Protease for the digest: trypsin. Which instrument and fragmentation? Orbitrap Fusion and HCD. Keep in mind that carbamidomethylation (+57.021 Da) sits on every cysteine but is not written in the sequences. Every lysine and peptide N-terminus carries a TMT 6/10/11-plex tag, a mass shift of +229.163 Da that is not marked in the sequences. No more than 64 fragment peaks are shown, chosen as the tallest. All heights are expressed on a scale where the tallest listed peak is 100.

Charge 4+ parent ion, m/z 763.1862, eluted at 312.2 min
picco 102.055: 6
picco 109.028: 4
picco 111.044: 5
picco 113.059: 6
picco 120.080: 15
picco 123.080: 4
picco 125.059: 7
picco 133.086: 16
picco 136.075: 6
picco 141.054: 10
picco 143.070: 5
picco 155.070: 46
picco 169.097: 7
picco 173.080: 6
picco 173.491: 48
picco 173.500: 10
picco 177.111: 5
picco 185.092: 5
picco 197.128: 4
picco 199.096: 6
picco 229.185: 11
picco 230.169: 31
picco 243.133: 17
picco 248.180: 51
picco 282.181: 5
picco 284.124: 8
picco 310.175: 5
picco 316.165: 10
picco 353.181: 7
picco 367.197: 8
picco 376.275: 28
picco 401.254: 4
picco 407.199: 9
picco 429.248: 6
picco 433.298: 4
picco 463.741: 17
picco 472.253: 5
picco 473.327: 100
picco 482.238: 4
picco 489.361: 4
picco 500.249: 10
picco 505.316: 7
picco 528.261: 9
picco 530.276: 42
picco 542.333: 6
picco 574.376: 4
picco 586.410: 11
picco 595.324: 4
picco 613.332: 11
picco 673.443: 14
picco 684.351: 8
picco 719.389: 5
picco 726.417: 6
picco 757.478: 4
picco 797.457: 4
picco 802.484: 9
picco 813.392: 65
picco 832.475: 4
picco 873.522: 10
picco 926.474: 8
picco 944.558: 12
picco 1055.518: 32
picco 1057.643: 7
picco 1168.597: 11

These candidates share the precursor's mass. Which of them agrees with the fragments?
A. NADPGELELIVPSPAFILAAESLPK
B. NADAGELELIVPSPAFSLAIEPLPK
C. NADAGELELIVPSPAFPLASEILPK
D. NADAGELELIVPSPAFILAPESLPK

The peptide is NADPGELELIVPSPAFILAAESLPK (A). Matched fragment ions of the b and y series: 14 for A, 4 for B, 4 for C and 7 for D.

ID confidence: almost certain, 99%
Annotation:
* 102.055 = immonium E
* 120.080 = immonium F
* 169.097 = int PA
* 185.092 = int PS
* 197.128 = int VP
* 230.169 = tag ion
* 243.133 = int EL
* 284.124 = int ADP
* 316.165 = int PAF
* 353.181 = int PSPA
* 376.275 = y1
* 429.248 = int PAFI
* 473.327 = y2
* 500.249 = int PSPAF
* 530.276 = b3
* 542.333 = int PAFIL
* 586.410 = y3
* 613.332 = int PSPAFI
* 673.443 = y4
* 684.351 = b5
* 802.484 = y5
* 813.392 = b6
* 873.522 = y6
* 926.474 = b7
* 944.558 = y7
* 1055.518 = b8
* 1057.643 = y8
* 1168.597 = b9